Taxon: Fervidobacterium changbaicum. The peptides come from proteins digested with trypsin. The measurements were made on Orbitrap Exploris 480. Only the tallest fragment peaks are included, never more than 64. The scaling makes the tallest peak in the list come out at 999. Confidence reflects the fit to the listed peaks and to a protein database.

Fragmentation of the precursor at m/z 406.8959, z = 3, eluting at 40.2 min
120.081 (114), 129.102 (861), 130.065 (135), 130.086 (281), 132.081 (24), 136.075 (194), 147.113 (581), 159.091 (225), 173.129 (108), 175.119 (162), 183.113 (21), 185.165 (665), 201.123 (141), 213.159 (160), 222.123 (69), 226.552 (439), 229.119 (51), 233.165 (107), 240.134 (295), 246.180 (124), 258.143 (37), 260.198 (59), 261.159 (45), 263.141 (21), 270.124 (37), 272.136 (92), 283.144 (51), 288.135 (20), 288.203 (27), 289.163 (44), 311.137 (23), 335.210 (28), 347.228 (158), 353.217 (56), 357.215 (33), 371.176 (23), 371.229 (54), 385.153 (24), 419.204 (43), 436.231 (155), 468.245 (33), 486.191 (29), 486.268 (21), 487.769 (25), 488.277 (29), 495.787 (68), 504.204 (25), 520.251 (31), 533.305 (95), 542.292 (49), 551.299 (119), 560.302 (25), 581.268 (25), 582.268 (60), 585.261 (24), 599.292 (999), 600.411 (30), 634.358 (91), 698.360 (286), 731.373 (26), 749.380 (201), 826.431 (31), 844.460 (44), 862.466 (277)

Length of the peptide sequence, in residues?
10 amino acid residues.

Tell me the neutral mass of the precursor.
The m/z less the proton mass (1.00728), all multiplied by 3, is 1217.666 Da.

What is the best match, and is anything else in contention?
VEKIDTWTVK
Confidence: high, 99%

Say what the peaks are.
- y1-H2O, 129.10
- y1-NH3, 130.09
- y1, 147.11
- immonium W, 159.09
- a2, 201.12
- b2, 229.12
- y2, 246.18
- y3, 347.23
- internal EKI-H2O, 353.22
- b3, 357.22
- internal EKI, 371.23
- y8^2+, 495.79
- internal DTWT, 504.20
- y4, 533.31
- y9-H2O^2+, 551.30
- y9^2+, 560.30
- y5, 634.36
- y6-H2O, 731.37
- y6, 749.38
- y7-H2O, 844.46
- y7, 862.47

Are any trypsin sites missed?
Missed cleavage count: 1; located after K3.

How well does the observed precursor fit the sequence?
m/z (calc) = 406.8958; error = +0.2 ppm.